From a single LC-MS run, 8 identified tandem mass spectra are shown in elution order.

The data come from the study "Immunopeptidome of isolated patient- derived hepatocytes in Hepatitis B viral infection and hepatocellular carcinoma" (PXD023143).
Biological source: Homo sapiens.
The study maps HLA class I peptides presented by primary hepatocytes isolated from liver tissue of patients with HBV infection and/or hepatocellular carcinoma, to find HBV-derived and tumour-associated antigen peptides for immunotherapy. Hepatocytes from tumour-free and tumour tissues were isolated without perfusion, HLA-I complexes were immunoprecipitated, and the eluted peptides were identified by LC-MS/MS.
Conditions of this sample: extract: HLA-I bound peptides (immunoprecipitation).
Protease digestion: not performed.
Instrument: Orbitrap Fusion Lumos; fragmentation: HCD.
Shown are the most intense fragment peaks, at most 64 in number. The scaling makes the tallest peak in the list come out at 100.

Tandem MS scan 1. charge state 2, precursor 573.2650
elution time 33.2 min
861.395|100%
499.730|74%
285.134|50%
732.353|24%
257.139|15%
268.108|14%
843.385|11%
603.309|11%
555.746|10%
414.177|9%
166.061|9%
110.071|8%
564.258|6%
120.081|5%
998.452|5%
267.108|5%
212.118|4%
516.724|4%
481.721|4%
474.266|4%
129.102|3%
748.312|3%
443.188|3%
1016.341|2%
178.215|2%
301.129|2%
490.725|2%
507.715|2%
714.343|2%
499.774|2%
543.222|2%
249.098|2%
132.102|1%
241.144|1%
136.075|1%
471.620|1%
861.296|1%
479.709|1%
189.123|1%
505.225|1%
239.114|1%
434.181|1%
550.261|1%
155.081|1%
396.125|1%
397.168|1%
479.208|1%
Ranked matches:
  FHEEEREGL | very strong
Elemental formula: C49H72N14O18
Matched intensity: 82%
Bonds covered: 7 of 8
Ions assigned: 132.102 y1, 189.123 y2, 474.266 y4, 603.309 y5, 732.353 y6, 861.395 y7, 998.452 y8, 499.730 y8^2, 285.134 b2, 414.177 b3, 543.222 b4, 479.208 b7^2, 507.715 b8^2, 714.343 y6-H2O, 843.385 y7-H2O, 490.725 y8-H2O^2, 257.139 a2, 564.258 precursor-H2O^2, 239.114 internal-HE-CO, 249.098 internal-HE-H2O, 267.108 internal-HE, 110.071 H immonium, 120.081 F immonium

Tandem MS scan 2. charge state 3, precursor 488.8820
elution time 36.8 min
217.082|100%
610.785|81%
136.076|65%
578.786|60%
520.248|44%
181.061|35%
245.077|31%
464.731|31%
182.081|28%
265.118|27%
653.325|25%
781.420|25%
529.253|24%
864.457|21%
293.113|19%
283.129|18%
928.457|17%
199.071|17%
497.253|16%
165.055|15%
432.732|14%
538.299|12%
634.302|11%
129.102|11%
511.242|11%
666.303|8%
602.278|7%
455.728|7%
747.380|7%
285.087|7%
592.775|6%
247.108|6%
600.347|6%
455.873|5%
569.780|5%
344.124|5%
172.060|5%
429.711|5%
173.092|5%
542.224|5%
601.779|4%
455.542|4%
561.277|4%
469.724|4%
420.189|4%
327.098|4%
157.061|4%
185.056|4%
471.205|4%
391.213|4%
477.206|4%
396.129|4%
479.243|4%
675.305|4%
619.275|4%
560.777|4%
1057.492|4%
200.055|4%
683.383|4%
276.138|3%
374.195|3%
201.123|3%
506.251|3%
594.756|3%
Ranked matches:
  DEYEM[+15.9949]KDRVTY | very strong
Elemental formula: C62H93N15O24S
Matched intensity: 75%
Bonds covered: 10 of 10
Ions assigned: 182.081 y1, 283.129 y2, 538.299 y4, 653.325 y5, 781.420 y6, 391.213 y6^2, 928.457 y7, 464.731 y7^2, 1057.492 y8, 529.253 y8^2, 610.785 y9^2, 675.305 y10^2, 245.077 b2, 542.224 b8^2, 265.118 y2-H2O, 864.457 y7-CH4SO, 432.732 y7-CH4SO^2, 455.728 y7-H2O^2, 497.253 y8-CH4SO^2, 520.248 y8-H2O^2, 578.786 y9-CH4SO^2, 601.779 y9-H2O^2, 666.303 y10-H2O^2, 217.082 a2, 201.123 internal-VT, 276.138 internal-M[+15.9949]K, 293.113 internal-EY, 136.076 Y immonium

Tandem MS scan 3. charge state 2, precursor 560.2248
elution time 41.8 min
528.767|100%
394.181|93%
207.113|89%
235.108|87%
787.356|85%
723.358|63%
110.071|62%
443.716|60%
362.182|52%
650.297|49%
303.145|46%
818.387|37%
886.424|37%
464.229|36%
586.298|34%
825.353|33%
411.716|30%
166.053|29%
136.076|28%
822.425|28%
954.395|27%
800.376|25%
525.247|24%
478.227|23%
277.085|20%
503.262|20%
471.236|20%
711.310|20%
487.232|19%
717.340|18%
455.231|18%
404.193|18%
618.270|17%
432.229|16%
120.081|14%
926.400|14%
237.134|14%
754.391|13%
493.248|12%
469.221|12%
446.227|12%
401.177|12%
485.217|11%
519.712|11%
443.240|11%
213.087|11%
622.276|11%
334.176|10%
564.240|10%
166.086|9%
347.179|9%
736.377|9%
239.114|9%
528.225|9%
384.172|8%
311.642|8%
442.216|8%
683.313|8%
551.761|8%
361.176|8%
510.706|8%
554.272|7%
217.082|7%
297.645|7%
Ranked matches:
  DERYFNEM[+15.9949] | strong
Elemental formula: C47H66N12O18S
Matched intensity: 14%
Bonds covered: 5 of 7
Ions assigned: 166.053 y1, 401.177 b3, 564.240 b4, 711.310 b5, 825.353 b6, 954.395 b7, 277.085 y2-H2O, 217.082 a2, 683.313 a5, 926.400 a7, 528.225 precursor-CH4SO^2, 120.081 F immonium, 136.076 Y immonium
Likely also present: AYVHM[+15.9949]VTHF (2+), giving 166.086 y1, 235.108 b2, 303.145 y2, 334.176 b3, 404.193 y3, 471.236 b4, 503.262 y4, 618.270 b5, 650.297 y5, 717.340 b6, 787.356 y6, 818.387 b7, 886.424 y7

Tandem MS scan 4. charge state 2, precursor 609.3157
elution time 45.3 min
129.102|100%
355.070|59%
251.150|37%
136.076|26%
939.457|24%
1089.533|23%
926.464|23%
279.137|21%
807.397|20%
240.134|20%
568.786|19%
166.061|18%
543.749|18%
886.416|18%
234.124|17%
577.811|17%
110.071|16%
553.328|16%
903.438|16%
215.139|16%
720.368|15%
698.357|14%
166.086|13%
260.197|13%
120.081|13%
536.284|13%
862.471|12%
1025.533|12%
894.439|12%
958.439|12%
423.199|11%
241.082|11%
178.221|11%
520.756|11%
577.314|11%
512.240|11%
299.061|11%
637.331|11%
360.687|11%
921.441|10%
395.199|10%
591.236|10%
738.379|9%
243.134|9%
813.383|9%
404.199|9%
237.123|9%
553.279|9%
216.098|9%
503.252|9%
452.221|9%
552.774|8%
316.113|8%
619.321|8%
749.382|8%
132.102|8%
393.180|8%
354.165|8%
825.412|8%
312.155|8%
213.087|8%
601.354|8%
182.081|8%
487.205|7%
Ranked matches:
  KYLDYM[+15.9949]QKI | strong
Elemental formula: C56H88N12O16S
Matched intensity: 20%
Bonds covered: 6 of 8
Ions assigned: 132.102 y1, 260.197 y2, 698.357 y5, 813.383 y6, 926.464 y7, 1089.533 y8, 958.439 b7, 749.382 y6-CH4SO, 862.471 y7-CH4SO, 1025.533 y8-CH4SO, 503.252 b4-NH3, 894.439 b7-CH4SO, 577.314 precursor-CH4SO^2, 136.076 Y immonium
Likely also present: IHGDLTTSNM[+15.9949]L (2+), giving 251.150 b2, 279.137 y2, 393.180 y3, 423.199 b4, 536.284 b5, 637.331 b6, 738.379 b7, 825.412 b8, 939.457 b9

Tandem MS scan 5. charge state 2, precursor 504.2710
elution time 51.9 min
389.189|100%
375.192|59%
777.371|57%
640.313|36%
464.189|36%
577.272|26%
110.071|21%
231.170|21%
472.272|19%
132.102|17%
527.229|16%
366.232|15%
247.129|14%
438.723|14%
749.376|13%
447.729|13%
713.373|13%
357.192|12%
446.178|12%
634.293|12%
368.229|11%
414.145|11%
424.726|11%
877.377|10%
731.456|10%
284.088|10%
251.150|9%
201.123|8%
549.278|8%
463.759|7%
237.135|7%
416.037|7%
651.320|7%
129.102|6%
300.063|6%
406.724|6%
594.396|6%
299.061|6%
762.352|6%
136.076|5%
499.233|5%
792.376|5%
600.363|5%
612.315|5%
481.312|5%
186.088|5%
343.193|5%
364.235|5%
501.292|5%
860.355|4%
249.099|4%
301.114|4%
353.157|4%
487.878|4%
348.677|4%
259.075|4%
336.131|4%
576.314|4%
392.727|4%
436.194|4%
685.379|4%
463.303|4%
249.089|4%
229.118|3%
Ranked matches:
  M[+15.9949]EHLIHVL | very strong
Elemental formula: C45H74N12O12S
Matched intensity: 55%
Bonds covered: 6 of 7
Ions assigned: 132.102 y1, 231.170 y2, 368.229 y3, 481.312 y4, 594.396 y5, 731.456 y6, 366.232 y6^2, 414.145 b3, 527.229 b4, 640.313 b5, 777.371 b6, 389.189 b6^2, 438.723 b7^2, 463.303 y4-H2O, 259.075 b2-H2O, 576.314 b5-CH4SO, 713.373 b6-CH4SO, 249.089 a2, 499.233 a4, 612.315 a5, 749.376 a6, 472.272 precursor-CH4SO^2, 237.135 internal-HV, 251.150 internal-HL, 364.235 internal-HLI, 501.292 internal-HLIH, 110.071 H immonium

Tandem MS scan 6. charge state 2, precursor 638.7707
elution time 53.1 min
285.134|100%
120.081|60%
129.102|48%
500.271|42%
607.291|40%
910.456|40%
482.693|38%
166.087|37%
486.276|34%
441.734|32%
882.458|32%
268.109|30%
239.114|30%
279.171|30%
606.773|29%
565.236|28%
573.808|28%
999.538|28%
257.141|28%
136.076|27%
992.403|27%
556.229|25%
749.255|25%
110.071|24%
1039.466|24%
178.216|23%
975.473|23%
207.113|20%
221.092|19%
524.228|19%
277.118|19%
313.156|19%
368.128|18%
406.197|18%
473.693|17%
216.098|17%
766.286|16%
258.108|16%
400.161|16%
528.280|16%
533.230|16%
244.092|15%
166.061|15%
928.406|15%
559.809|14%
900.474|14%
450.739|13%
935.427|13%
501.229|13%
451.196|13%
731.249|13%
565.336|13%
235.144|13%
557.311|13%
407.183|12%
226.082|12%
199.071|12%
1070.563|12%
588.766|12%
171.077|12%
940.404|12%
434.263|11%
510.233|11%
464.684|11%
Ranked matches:
  FHDDSM[+15.9949]KSFF | very strong
Elemental formula: C58H77N13O18S
Matched intensity: 35%
Bonds covered: 6 of 9
Ions assigned: 166.087 y1, 313.156 y2, 528.280 y4, 992.403 y8, 565.236 y9^2, 285.134 b2, 400.161 b3, 749.255 b6, 482.693 b8^2, 556.229 b9^2, 928.406 y8-CH4SO, 731.249 b6-H2O, 473.693 b8-H2O^2, 257.141 a2, 606.773 precursor-CH4SO^2, 110.071 H immonium, 120.081 F immonium

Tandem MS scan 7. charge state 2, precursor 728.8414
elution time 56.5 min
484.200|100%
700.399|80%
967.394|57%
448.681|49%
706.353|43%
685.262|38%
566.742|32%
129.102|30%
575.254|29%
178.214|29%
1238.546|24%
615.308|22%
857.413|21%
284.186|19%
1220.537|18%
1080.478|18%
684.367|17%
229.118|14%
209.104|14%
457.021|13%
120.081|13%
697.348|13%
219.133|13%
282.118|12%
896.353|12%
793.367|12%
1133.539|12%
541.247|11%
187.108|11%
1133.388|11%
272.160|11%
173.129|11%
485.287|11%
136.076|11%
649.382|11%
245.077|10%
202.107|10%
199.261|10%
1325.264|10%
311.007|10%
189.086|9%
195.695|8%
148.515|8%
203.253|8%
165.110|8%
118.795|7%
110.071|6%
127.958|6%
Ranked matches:
  AHVDDM[+15.9949]PNALSALS | strong
Elemental formula: C60H97N17O23S
Matched intensity: 41%
Bonds covered: 6 of 13
Ions assigned: 219.133 y2, 209.104 b2, 685.262 b6, 896.353 b8, 448.681 b8^2, 967.394 b9, 484.200 b9^2, 1080.478 b10, 1238.546 b12, 272.160 y3-H2O, 575.254 b11-H2O^2, 1220.537 b12-H2O, 110.071 H immonium

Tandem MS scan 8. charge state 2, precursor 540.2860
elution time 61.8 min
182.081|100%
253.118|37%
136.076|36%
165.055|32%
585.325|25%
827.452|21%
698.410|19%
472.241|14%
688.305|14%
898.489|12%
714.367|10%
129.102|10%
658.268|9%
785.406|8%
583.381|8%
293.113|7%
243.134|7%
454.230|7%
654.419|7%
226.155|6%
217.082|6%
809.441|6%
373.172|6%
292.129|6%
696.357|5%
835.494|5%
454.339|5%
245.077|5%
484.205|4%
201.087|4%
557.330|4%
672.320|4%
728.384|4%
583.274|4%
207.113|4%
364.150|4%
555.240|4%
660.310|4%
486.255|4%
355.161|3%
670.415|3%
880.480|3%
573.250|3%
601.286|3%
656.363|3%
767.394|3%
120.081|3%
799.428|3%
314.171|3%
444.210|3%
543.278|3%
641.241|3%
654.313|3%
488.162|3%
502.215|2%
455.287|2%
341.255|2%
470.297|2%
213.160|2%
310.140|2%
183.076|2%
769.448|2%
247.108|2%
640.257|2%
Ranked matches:
  DEKVLIEAY | very strong
Elemental formula: C49H78N10O17
Matched intensity: 64%
Bonds covered: 7 of 8
Ions assigned: 182.081 y1, 253.118 y2, 835.494 y7, 245.077 b2, 373.172 b3, 472.241 b4, 585.325 b5, 698.410 b6, 827.452 b7, 898.489 b8, 364.150 y3-H2O, 355.161 b3-H2O, 454.230 b4-H2O, 809.441 b7-H2O, 880.480 b8-H2O, 217.082 a2, 557.330 a5, 670.415 a6, 183.076 internal-EA-H2O, 201.087 internal-EA, 213.160 internal-VL, 243.134 internal-IE, 314.171 internal-IEA, 341.255 internal-KVL, 454.339 internal-KVLI, 455.287 internal-VLIE, 470.297 internal-EKVL, 136.076 Y immonium